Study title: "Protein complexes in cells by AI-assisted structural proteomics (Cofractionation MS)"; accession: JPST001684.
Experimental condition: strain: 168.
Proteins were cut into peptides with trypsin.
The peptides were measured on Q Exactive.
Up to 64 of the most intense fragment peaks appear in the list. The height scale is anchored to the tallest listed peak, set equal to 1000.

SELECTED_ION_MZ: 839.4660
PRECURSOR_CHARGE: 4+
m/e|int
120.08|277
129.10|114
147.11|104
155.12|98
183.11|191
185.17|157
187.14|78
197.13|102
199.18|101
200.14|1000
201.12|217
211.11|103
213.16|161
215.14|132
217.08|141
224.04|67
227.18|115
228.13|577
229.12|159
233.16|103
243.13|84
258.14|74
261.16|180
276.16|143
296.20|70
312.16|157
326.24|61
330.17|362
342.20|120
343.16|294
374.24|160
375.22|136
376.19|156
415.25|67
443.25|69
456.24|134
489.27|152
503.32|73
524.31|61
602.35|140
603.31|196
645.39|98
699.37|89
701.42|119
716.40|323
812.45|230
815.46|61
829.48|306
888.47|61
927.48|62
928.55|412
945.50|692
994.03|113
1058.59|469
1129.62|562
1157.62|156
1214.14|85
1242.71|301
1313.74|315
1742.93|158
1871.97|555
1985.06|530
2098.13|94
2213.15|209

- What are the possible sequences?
  NLDLFLLVITDILENDSLALAIGNEAAKVEK
Probability correct: 0.99

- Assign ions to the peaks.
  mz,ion
120.08,Imm-F
129.10,y1-H2O
147.11,y1
183.11,int SL-H2O
185.17,int LV-CO
187.14,int IT-CO
197.13,int IT-H2O
199.18,int LL-CO
200.14,a2
201.12,int SL
211.11,b2-NH3
213.16,int LV
215.14,int IT
217.08,int TD
227.18,int LL
228.13,b2
229.12,int LD
233.16,int LF-CO
243.13,int LE
258.14,y2-H2O
261.16,int LF
276.16,y2
312.16,int ITD-H2O
326.24,int LLV
330.17,int ITD
342.20,int LDL
343.16,b3
374.24,int LFL
375.22,y3
376.19,int DLF
443.25,int ITDI
456.24,b4
489.27,int LDLF
503.32,y4
603.31,b5
645.39,y6
699.37,b6-NH3
716.40,b6
812.45,b7-NH3
829.48,b7
888.47,y8
927.48,y9-H2O
928.55,b8
945.50,y9
1058.59,y10
1129.62,y11
1157.62,y22++
1214.14,y23++
1242.71,y12
1313.74,y13
1742.93,y17
1871.97,y18
1985.06,y19
2098.13,y20
2213.15,y21

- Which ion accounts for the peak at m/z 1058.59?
  The identity of the m/z 1058.59 peak is y10: the last 10 residues (IGNEAAKVEK), charge 1+.

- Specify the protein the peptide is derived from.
  Manganese-dependent inorganic pyrophosphatase (ppaC, P37487), residues 246 to 276.

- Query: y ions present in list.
  y1, y2, y3, y4, y6, y8, y9, y10, y11, y12, y13, y17, y18, y19, y20, y21, y22 and y23.

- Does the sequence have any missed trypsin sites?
  1; cleavage was missed after K28.